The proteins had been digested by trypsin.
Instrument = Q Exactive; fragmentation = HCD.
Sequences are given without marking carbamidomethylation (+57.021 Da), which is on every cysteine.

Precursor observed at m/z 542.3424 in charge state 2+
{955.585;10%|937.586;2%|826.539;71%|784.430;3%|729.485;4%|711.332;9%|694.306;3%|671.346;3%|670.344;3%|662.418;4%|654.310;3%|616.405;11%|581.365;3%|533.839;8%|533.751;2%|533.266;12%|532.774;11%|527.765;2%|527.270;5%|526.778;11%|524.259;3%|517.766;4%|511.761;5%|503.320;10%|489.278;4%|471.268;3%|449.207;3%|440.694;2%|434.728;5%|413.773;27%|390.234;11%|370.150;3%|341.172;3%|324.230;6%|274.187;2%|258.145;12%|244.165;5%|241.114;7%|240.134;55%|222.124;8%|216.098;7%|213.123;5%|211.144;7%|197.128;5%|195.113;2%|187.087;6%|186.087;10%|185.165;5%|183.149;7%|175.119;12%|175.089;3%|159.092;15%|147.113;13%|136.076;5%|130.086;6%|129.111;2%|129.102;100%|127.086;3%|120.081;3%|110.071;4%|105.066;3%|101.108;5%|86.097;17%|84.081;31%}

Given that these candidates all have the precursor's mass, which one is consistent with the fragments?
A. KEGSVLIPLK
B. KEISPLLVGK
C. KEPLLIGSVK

The answer is C.

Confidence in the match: near certain, 99%
What each peak is: {"147.113": "y1", "390.234": "y4", "503.320": "y5", "616.405": "y6", "729.485": "y7", "826.539": "y8", "413.773": "y8^2", "955.585": "y9", "258.145": "b2", "581.365": "b5", "129.102": "y1-18", "130.086": "y1-17", "240.134": "b2-18", "101.108": "a1", "183.149": "int(PL-28)", "211.144": "int(PL)", "324.230": "int(PLL)", "84.081": "K-17 immonium", "86.097": "L/I immonium"}